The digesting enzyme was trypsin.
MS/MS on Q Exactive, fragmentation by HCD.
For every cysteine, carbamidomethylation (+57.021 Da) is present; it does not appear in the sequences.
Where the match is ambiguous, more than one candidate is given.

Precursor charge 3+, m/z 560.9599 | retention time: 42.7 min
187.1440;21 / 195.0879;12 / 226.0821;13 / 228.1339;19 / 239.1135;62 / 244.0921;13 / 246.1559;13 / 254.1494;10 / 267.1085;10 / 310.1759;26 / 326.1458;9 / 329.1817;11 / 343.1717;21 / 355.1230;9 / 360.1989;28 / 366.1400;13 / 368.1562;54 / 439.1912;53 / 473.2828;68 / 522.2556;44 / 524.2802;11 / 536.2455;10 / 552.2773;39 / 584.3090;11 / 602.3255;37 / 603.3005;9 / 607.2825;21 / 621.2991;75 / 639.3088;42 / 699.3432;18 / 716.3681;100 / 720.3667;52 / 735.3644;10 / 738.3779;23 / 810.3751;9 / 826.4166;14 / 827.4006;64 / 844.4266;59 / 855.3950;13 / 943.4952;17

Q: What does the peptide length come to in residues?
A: 15 residues in total.

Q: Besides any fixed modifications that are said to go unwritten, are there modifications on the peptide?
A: No modification to report.

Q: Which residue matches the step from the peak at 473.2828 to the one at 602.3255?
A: Spacing 129.0427 -> glutamate (E), residue mass 129.0426.

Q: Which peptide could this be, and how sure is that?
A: THEALSVVQNELNAR
Assignment confidence: secure, 99%

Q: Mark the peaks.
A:
246.1559 → y_2
360.1989 → y_3
473.2828 → y_4
602.3255 → y_5
716.3681 → y_6
844.4266 → y_7
943.4952 → y_8
239.1135 → b_2
368.1562 → b_3
439.1912 → b_4
552.2773 → b_5
639.3088 → b_6
738.3779 → b_7
343.1717 → y_3-NH3
584.3090 → y_5-H2O
699.3432 → y_6-NH3
826.4166 → y_7-H2O
827.4006 → y_7-NH3
621.2991 → b_6-H2O
720.3667 → b_7-H2O
524.2802 → a_5
226.0821 → internal-NE-H2O
228.1339 → internal-VQ
244.0921 → internal-NE
267.1085 → internal-HE

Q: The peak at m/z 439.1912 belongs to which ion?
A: The peak at m/z 439.1912 comes from b_4, that is, the first 4 residues (THEA), charge 1+.

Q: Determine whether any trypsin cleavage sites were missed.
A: Count: 0.

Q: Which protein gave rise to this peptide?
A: Kinesin motor domain-containing protein (LMXM_36_5150, E9ATU9), residues 383 to 397.